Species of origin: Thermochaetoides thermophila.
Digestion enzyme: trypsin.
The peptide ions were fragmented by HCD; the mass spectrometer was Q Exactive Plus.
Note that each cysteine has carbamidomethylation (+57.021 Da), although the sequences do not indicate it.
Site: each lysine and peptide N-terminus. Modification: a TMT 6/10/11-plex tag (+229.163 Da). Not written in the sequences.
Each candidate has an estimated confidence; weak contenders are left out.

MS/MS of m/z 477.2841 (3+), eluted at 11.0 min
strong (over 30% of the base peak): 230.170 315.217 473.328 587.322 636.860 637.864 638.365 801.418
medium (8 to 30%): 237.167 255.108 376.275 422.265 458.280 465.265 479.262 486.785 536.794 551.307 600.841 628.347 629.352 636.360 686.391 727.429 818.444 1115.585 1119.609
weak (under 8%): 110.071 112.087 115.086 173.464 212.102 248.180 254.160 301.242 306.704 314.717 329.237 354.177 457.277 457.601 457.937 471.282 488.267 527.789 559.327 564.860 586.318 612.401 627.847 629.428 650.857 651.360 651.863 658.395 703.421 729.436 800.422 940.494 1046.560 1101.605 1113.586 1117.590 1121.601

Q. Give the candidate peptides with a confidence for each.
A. VEEVDRPK [99%]

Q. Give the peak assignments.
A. 376.275 y1 +K | 473.328 y2 +P | 237.167 y2++ | 629.428 y3 +R | 315.217 y3++ | 422.265 y5++ +VD | 486.785 y6++ +E | 1101.605 y7 +E | 551.307 y7++ | 329.237 b1 +V | 458.280 b2 +E | 587.322 b3 +E | 686.391 b4 +V | 801.418 b5 +D | 479.262 b6++ +R | 527.789 b7++ +P | 612.401 y3-NH3 | 306.704 y3-NH3++ | 727.429 y4-NH3 | 940.494 b6-NH3 | 301.242 a1 | 559.327 a3 | 658.395 a4 | 471.282 parent-H2O+++ | 254.160 int(RP) | 112.087 R-NH3 immonium | 230.170 whole tag

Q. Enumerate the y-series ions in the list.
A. y1, y2, y3, y5, y6 and y7.